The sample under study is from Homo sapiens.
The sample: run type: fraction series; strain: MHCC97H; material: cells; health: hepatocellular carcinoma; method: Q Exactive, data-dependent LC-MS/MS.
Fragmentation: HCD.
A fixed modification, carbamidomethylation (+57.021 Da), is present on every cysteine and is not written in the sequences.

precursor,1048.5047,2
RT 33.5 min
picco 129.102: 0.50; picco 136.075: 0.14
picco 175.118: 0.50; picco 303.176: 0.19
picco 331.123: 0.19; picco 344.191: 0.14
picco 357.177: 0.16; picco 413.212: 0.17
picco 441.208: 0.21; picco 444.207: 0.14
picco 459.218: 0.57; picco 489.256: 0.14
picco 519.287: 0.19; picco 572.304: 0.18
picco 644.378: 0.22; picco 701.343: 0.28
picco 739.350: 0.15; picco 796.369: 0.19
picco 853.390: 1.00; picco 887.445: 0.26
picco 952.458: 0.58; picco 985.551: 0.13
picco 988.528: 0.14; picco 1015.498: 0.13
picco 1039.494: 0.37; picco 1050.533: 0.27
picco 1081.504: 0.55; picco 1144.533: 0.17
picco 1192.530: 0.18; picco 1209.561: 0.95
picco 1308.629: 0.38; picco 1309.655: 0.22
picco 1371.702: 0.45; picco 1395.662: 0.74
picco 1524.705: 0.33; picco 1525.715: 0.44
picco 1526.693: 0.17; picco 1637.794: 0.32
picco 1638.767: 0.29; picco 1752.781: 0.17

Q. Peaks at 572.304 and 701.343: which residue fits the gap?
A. Gap: 129.039 | Match: glutamate (E) | Residue mass: 129.043

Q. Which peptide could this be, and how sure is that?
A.
  KSQDLESVQEVGGSYWQR | 0.99

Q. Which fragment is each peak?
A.
ion	m/z
y7	853.39
y10	1209.56
y12	1395.66
y8	952.46
b4	459.22
y9	1081.50
y1	175.12
y13 iso1	1525.72
y11	1308.63
precursor-H2O^2+	1039.49
y13	1524.71
y14	1637.79
b6	701.34
b8	887.45
b4-H2O	441.21
y6	796.37
internal SQD	331.12
y2	303.18
b5	572.30
y10-NH3	1192.53
b10	1144.53
internal QDL	357.18
y5	739.35
b3	344.19
y3	489.26
internal SQDL	444.21
Imm-Y	136.08
b9	1015.50

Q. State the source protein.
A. HEAT repeat-containing protein 1 (HEATR1, Q9H583), residues 1189 to 1206.

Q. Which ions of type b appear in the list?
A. b3, b4, b5, b6, b8, b9 and b10.